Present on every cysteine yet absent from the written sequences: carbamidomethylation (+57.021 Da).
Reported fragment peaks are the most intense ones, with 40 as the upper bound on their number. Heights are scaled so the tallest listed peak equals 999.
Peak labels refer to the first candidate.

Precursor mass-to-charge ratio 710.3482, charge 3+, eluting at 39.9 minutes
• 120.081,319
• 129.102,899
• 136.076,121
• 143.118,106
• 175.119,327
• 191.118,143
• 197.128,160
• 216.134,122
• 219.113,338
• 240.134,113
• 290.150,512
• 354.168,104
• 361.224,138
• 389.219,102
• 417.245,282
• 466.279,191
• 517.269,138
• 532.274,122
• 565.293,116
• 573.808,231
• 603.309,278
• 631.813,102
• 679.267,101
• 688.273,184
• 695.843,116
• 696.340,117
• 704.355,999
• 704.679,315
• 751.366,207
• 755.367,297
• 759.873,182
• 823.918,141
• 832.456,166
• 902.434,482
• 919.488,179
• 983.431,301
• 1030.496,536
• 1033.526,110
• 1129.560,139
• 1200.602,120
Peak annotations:
- 175.119: y_1
- 417.245: y_3
- 532.274: y_4
- 603.309: y_5
- 704.355: y_6
- 832.456: y_7
- 919.488: y_8
- 1033.526: y_9
- 517.269: y_9++
- 573.808: y_10++
- 695.843: y_12++
- 759.873: y_13++
- 823.918: y_14++
- 354.168: b_3
- 983.431: b_8
- 565.293: y_10-NH3++
- 751.366: y_13-NH3++
- 197.128: a_2
- 704.679: prec-NH3+++
- 216.134: internal SK
- 696.340: y_12++ iso1
First choice: [Gln->pyro-Glu]-QLEEKQEDLNSKTADIER (prob. 0.99)
PTMs: cyclisation to pyroglutamate on the N-terminus
Chemical formula: C88H145N25O36
Calculated monoisotopic mass: 2128.0284 Da
Precursor error: -2.6 ppm
Explained intensity: 49%
Bonds covered: 13 of 17
Protein's organism: Dicentrarchus labrax

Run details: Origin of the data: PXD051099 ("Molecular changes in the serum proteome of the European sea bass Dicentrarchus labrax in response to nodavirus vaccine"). The specimen is from Dicentrarchus labrax. Conditions of this sample: material: blood serum. Enzyme used for proteolysis: trypsin. Instrument | Orbitrap Exploris 480.